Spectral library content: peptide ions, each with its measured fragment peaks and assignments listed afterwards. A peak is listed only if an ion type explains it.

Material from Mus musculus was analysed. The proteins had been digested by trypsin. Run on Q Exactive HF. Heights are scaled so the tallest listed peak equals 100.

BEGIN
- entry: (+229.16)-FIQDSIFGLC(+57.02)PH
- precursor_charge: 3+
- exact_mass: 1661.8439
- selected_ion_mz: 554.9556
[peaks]
120.081 ... 100 (Imm-F)
133.043 ... 12 (Imm-C(cam))
156.077 ... 52 (y_1)
230.171 ... 47 (whole tag)
235.119 ... 64 (y_2-H2O)
253.130 ... 43 (y_2)
349.244 ... 10 (a_1)
377.239 ... 46 (b_1)
490.323 ... 38 (b_2)
583.266 ... 8 (y_5)
618.386 ... 6 (b_3)
733.410 ... 49 (b_4)
802.431 ... 10 (b_5-H2O)
820.441 ... 25 (b_5)
END
Conf.: high

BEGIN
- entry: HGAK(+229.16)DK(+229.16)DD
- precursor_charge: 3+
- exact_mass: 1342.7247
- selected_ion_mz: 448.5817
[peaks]
167.093 ... 19 (a_2)
195.088 ... 47 (b_2)
230.170 ... 100 (whole tag)
248.115 ... 14 (b_3-H2O)
369.708 ... 6 (b_5²⁺)
575.330 ... 7 (y_6²⁺)
603.840 ... 33 (y_7²⁺)
606.330 ... 24 (y_3)
721.358 ... 10 (y_4)
END
Conf.: fairly high